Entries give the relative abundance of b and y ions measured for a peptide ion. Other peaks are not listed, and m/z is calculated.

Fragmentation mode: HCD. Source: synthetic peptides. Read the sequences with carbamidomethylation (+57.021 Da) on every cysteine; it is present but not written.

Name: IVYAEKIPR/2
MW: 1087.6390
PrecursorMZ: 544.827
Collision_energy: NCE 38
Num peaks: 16
175.119 12 y1
213.160 27 b2
257.179 2 y4^2+
272.172 26 y2
321.700 2 y5^2+
357.219 14 y6^2+
376.223 4 b3
385.256 14 y3
438.751 21 y7^2+
488.285 6 y8^2+
513.351 34 y4
642.393 35 y5
704.398 2 b6
713.430 57 y6
876.494 100 y7
975.562 14 y8

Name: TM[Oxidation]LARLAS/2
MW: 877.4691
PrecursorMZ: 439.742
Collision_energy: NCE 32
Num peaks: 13
106.050 7 y1
177.087 2 y2
249.090 16 b2
295.160 9 b5^2+
351.702 3 b6^2+
362.174 3 b3
389.218 2 y7^2+
446.272 5 y4
517.309 37 y5
589.313 7 b5
630.393 100 y6
702.397 3 b6
777.429 7 y7

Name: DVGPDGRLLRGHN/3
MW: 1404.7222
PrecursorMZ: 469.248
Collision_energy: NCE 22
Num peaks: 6
215.103 17 b2
272.124 2 b3
461.770 5 y8^2+
567.810 10 y10^2+
596.326 100 y5
637.342 2 b12^2+

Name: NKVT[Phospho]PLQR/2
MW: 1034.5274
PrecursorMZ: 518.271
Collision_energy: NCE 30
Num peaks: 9
175.119 21 y1
243.145 27 b2
303.178 8 y2
342.214 20 b3
461.250 25 y7^2+
513.314 100 y4
523.228 7 b4
694.328 15 y5
793.397 34 y6

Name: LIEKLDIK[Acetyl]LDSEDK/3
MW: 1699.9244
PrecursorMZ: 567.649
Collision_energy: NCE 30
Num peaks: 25
147.113 7 y1
227.175 19 b2
262.140 19 y2
353.666 4 y6^2+
356.218 3 b3
356.716 1 b6^2+
391.182 4 y3
438.719 11 y7^2+
478.214 28 y4
484.313 5 b4
495.261 6 y8^2+
498.310 4 b8^2+
593.241 49 y5
597.397 6 b5
673.364 26 y11^2+
706.325 71 y6
712.424 22 b6
737.885 100 y12^2+
794.427 43 y13^2+
825.508 22 b7
876.431 30 y7
989.515 10 y8
995.614 12 b8
1104.542 21 y9
1217.626 22 y10

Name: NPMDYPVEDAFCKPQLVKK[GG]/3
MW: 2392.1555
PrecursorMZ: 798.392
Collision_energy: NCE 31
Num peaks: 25
212.103 14 b2
261.156 22 y1
343.143 9 b3
389.251 30 y2
413.761 4 y6^2+
458.170 23 b4
488.319 9 y3
601.403 5 y4
621.234 7 b5
631.358 3 y9^2+
666.876 11 y10^2+
724.390 8 y11^2+
788.911 26 y12^2+
826.515 38 y6
838.445 11 y13^2+
886.972 100 y14^2+
954.609 9 y7
968.503 31 y15^2+
1026.017 27 y16^2+
1091.537 14 y17^2+
1114.640 8 y8
1261.708 5 y9
1332.746 5 y10
1447.773 3 y11
1576.815 3 y12

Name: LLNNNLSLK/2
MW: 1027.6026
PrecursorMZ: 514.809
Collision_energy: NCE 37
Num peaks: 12
147.113 25 y1
227.175 25 b2
260.197 14 y2
341.218 2 b3
347.229 44 y3
455.261 1 b4
460.313 19 y4
569.304 4 b5
574.356 15 y5
688.399 24 y6
802.442 100 y7
915.526 27 y8

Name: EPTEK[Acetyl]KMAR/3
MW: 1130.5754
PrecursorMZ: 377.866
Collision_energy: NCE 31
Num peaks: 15
175.119 28 y1
189.102 1 y3^2+
227.103 1 b2
246.156 42 y2
253.149 8 y4^2+
338.202 82 y5^2+
377.197 100 y3
378.200 14 b6^2+
402.723 19 y6^2+
453.247 67 y7^2+
501.774 5 y8^2+
505.292 85 y4
675.397 44 y5
804.440 10 y6
905.487 3 y7

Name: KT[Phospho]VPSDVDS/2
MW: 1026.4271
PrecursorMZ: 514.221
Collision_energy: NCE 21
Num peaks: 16
106.050 32 y1
221.077 100 y2
310.116 2 b2
320.145 5 y3
354.652 5 b6^2+
404.186 14 b7^2+
409.185 19 b3
435.172 1 y4
461.700 43 b8^2+
506.237 2 b4
522.204 1 y5
593.269 6 b5
619.257 34 y6
708.296 65 b6
807.365 70 b7
922.392 54 b8

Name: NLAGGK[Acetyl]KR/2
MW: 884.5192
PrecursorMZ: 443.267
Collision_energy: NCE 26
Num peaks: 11
175.119 3 y1
228.134 41 b2
294.185 4 y5^2+
299.171 15 b3
329.703 54 y6^2+
386.245 24 y7^2+
530.341 7 y4
587.362 60 y5
658.399 100 y6
711.415 1 b7
771.484 1 y7

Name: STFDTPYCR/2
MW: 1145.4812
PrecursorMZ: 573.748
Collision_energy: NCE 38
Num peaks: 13
175.119 19 y1
189.087 22 b2
298.136 11 y4^2+
335.150 8 y2
336.155 1 b3
348.660 2 y5^2+
451.182 2 b4
498.213 14 y3
595.266 100 y4
696.313 81 y5
811.340 47 y6
812.346 15 b7
958.409 29 y7

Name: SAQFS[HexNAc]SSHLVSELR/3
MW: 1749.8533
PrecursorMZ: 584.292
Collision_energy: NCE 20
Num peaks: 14
159.076 66 b2
175.119 9 y1
287.135 57 b3
288.203 40 y2
434.203 16 b4
470.764 13 y8^2+
504.278 56 y4
514.280 19 y9^2+
603.346 20 y5
659.336 18 y10^2+
716.430 13 y6
732.870 100 y11^2+
796.899 80 y12^2+
1027.553 32 y9

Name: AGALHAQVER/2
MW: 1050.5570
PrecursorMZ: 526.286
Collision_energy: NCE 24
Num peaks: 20
129.066 2 b2
175.119 21 y1
200.103 32 b3
304.162 9 y2
313.187 15 b4
370.196 97 y6^2+
403.230 9 y3
426.738 48 y7^2+
450.246 51 b5
462.257 29 y8^2+
490.767 28 y9^2+
521.283 23 b6
531.289 30 y4
602.326 100 y5
649.342 9 b7
739.385 97 y6
748.410 8 b8
852.469 10 y7
877.453 17 b9
923.506 1 y8

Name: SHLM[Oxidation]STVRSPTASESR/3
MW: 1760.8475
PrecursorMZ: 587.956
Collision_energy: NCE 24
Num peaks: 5
225.098 57 b2
262.151 14 y2
712.844 43 y13^2+
750.859 29 b14^2+
769.386 100 y14^2+